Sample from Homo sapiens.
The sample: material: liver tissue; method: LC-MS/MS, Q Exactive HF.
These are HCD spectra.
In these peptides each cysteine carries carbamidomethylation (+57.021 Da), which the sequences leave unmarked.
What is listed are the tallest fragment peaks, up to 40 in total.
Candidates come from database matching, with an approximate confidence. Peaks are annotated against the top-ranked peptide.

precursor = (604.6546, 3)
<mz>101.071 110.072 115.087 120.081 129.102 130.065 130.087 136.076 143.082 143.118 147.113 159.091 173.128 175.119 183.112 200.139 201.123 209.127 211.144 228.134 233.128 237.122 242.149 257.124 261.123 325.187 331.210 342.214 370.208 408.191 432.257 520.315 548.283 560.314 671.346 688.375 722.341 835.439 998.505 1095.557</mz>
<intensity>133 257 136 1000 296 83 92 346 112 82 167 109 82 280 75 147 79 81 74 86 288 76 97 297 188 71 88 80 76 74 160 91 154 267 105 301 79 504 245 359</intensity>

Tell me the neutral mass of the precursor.
The expression (m/z − 1.00728) × 3 evaluates to 1810.942 Da.

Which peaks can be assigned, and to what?
* 175.119 = y1
* 331.210 = y3
* 432.257 = y4
* 560.314 = y5
* 688.375 = y6
* 835.439 = y7
* 998.505 = y8
* 1095.557 = y9
* 548.283 = y9++
* 143.082 = b2
* 257.124 = b3
* 370.208 = b4
* 671.346 = y6-NH3
* 115.087 = a2
* 342.214 = a4
* 173.128 = internal SI-CO
* 183.112 = internal SI-H2O
* 200.139 = internal NI-CO
* 201.123 = internal SI
* 211.144 = internal IP
* 228.134 = internal NI
* 233.128 = internal PY-CO
* 261.123 = internal PY
* 408.191 = internal PYF
* 101.071 = imm. Q
* 120.081 = imm. F
* 136.076 = imm. Y

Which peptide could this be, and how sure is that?
AANIFSIPYFQQTGVR
Probability: 0.99